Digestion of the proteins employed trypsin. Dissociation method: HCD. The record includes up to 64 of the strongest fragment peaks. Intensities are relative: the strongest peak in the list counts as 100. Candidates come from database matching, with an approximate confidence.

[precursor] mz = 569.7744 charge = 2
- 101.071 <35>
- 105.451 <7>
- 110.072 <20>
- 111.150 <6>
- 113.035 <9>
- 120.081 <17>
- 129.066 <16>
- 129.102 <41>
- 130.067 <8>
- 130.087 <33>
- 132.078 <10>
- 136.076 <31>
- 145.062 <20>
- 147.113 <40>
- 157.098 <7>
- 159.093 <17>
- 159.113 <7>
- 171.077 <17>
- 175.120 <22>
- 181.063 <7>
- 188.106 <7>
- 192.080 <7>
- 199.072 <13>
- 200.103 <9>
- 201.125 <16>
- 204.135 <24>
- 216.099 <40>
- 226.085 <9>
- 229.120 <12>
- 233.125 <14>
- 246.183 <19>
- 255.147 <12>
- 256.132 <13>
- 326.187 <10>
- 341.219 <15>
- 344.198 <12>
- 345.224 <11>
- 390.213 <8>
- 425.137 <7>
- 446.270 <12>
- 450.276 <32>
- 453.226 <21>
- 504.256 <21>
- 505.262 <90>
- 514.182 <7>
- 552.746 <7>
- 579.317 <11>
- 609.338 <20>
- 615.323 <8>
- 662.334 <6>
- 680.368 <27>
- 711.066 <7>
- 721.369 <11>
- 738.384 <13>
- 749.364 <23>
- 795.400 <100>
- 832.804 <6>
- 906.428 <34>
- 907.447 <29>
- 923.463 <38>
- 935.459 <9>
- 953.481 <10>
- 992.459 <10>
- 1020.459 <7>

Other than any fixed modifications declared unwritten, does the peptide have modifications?
No, none to report.

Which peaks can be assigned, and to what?
147.113 → y1
246.183 → y2
450.276 → y4
579.317 → y5
680.368 → y6
795.400 → y7
923.463 → y8
216.099 → b2
992.459 → b9
129.102 → y1-H2O
130.087 → y1-NH3
906.428 → y8-NH3
453.226 → y8-H2O^2+
1020.459 → y9-NH3
199.072 → b2-NH3
188.106 → a2
101.071 → imm Q
120.081 → imm F

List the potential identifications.
1. TNQDTEGFVK [99%]